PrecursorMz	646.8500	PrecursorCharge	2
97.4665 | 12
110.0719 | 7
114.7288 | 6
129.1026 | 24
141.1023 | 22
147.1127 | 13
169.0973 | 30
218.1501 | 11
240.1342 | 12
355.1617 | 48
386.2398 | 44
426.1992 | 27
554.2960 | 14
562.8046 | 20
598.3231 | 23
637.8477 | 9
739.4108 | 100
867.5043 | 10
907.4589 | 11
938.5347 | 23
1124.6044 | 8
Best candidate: PAADAKPAGQPAAK
How sure: near certain
Calculated mass: 1291.6884 Da
Backbone bonds with an ion: 9 of 13
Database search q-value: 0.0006
Precursor neutral mass: 1291.685 Da
Residues whose order the peaks leave open: P7-Q10, P11-A12
Fragment assignments: {"y1-H2O": 129.1026, "a2": 141.1023, "y1": 147.1127, "b2": 169.0973, "y2": 218.1501, "b3": 240.1342, "b4": 355.1617, "y4": 386.2398, "b5": 426.1992, "b6": 554.2960, "y12++": 562.8046, "y13++": 598.3231, "precursor-H2O++": 637.8477, "y8": 739.4108, "y9": 867.5043, "b10": 907.4589, "y10": 938.5347, "y12": 1124.6044}

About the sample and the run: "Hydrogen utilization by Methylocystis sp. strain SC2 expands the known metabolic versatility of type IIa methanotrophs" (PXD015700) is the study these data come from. Sample origin: Methylocystis hydrogenophila. Sample details: strain: SC2; material: cells. Enzymatic digestion was performed using trypsin. Measured on Q Exactive.